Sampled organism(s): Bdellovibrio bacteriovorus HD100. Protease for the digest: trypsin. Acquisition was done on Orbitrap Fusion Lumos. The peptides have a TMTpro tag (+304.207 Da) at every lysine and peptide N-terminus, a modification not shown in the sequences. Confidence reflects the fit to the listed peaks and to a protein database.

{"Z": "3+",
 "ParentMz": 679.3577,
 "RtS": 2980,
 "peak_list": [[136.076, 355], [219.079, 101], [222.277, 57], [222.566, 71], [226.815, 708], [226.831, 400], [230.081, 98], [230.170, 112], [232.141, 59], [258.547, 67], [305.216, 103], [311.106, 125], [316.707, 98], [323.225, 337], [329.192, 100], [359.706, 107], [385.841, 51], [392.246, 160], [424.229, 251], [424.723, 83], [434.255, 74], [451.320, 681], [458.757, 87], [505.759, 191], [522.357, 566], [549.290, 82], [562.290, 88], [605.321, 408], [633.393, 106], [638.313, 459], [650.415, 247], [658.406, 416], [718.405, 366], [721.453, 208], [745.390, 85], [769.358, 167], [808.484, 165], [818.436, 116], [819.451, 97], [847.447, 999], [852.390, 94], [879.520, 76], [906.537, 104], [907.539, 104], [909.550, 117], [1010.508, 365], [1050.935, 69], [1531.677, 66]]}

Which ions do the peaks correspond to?
451.320: y1; 522.357: y2; 650.415: y3; 721.453: y4; 808.484: y5; 879.520: y6; 434.255: b1; 605.321: b3; 718.405: b4; 847.447: b5; 1010.508: b6; 633.393: y3-NH3; 819.451: a5; 219.079: int M(+15.99)A; 311.106: int YM(+15.99); 136.076: imm Y; 305.216: cleaved tag

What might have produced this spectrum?
* EGNLEYM(+15.99)ASAQAK	99%